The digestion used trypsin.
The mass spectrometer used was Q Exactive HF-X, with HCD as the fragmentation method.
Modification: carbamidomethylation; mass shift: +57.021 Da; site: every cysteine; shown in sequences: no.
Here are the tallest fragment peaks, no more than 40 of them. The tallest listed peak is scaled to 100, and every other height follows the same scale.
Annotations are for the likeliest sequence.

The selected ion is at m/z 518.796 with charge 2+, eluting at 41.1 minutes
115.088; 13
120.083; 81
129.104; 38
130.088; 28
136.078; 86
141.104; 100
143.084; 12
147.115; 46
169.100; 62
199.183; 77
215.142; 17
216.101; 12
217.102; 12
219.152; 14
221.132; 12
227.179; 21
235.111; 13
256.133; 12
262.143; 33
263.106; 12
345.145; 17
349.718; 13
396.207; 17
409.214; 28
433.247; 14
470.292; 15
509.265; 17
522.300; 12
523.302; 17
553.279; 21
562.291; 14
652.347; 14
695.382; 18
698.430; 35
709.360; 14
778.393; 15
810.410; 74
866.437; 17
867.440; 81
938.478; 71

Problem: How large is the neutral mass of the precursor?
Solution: (m/z − 1.00728) × 2 = 1035.577 Da.

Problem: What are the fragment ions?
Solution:
mz,ion
120.083,Imm-F
129.104,y(1)-H2O
130.088,y(1)-NH3
147.115,y(1)
199.183,a(2)
227.179,b(2)
433.247,y(4)
562.291,y(5)
709.360,y(6)
810.410,y(7)

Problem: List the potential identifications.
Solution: LITFETQGK
Confidence: confident
Also possible: n/a

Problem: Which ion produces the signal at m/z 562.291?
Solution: That peak, m/z 562.291, is y(5): the last 5 residues (ETQGK), charge 1+.

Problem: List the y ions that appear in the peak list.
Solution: y1, y4, y5, y6 and y7.

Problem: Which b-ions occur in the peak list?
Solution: b2.